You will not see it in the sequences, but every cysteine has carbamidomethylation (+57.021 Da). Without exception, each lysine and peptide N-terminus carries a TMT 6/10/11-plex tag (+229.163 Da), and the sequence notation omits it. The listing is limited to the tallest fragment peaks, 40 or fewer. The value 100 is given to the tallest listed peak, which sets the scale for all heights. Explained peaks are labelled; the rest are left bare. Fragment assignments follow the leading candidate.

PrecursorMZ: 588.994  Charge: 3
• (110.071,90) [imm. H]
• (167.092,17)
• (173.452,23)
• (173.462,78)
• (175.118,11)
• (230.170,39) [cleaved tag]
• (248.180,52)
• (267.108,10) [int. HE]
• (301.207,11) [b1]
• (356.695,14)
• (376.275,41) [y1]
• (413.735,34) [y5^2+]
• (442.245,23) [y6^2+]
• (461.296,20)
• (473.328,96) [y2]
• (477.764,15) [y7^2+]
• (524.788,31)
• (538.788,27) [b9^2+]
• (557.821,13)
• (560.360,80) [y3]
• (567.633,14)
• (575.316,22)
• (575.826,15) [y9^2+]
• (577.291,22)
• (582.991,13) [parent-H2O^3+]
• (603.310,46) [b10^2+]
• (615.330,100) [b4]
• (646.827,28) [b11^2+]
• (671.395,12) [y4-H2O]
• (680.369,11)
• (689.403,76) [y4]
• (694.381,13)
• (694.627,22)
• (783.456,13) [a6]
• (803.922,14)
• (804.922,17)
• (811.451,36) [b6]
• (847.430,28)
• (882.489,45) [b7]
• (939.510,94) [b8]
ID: AQGEPVAGHESPK [firm]
Modifications: only the fixed ones
Explained intensity: 69%
Bonds covered: 9 of 12
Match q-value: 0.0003
Source protein: Protein transport protein Sec31A (SEC31A, O94979)
Location: 789-801

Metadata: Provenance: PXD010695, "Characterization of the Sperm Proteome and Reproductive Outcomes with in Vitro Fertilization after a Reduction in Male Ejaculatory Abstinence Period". Taxonomy: Homo sapiens. The sample: material: sperm from semen; clinical group: normal. Digestion: trypsin. Data were collected with HCD fragmentation on Orbitrap Fusion.